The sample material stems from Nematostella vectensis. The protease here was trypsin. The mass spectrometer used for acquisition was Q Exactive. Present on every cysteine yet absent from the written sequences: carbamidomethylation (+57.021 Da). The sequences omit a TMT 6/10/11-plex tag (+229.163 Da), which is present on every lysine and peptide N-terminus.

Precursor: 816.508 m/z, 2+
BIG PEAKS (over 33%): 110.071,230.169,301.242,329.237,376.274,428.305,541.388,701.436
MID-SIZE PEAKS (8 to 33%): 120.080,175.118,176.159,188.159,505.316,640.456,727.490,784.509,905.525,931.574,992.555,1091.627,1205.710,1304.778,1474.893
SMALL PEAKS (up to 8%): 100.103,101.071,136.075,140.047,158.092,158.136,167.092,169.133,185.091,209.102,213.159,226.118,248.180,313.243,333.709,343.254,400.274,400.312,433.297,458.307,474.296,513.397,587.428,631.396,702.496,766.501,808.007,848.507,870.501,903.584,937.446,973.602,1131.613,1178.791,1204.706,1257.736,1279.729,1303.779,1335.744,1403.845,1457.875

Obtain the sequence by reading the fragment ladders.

The neutral mass calculated from the precursor m/z 816.508 and charge 2+ is 1631.001 Da.

y ions in order from the C-terminus, measured from water plus a proton (19.018):
y1 376.274: +357.256 = K(+229.16)
y2 505.316: +129.042 = E
y4 701.436: +196.120 = a gap that may be P + V (this step gives no order)
y5 848.507: +147.071 = F
y6 905.525: +57.018 = G
y7 992.555: +87.030 = S
y8 1091.627: +99.072 = V
y9 1204.706: +113.079 = L/I
y10 1303.779: +99.073 = V
From the last y ion to the intact peptide (MH+): 328.23 = V with the terminal +229.16

b ions read from the N-terminal end; the starting point is a proton (1.007):
b1 329.237: +328.230 = V with the terminal +229.16
b2 428.305: +99.068 = V
b3 541.388: +113.083 = L/I
b4 640.456: +99.068 = V
b5 727.490: +87.034 = S
b6 784.509: +57.019 = G
b7 931.574: +147.065 = F

These singly charged ions give only part of the sequence: VVLVSGF[196.120]EK. Mass does not tell L from I, so L stands for either.

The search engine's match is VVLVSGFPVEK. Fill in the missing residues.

196.120 Da is PV, whose residues add up to 196.121.
Calculated mass 1631.006 Da; observed 1631.001 Da.

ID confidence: 99%
Fragment ions: 376.274 y1 | 505.316 y2 | 701.436 y4 | 848.507 y5 | 905.525 y6 | 992.555 y7 | 1091.627 y8 | 1204.706 y9 | 1303.779 y10 | 329.237 b1 | 428.305 b2 | 541.388 b3 | 640.456 b4 | 727.490 b5 | 784.509 b6 | 931.574 b7 | 766.501 b6-H2O | 301.242 a1 | 400.312 a2 | 513.397 a3 | 903.584 a7 | 213.159 int(VL) | 120.080 F immonium | 230.169 intact tag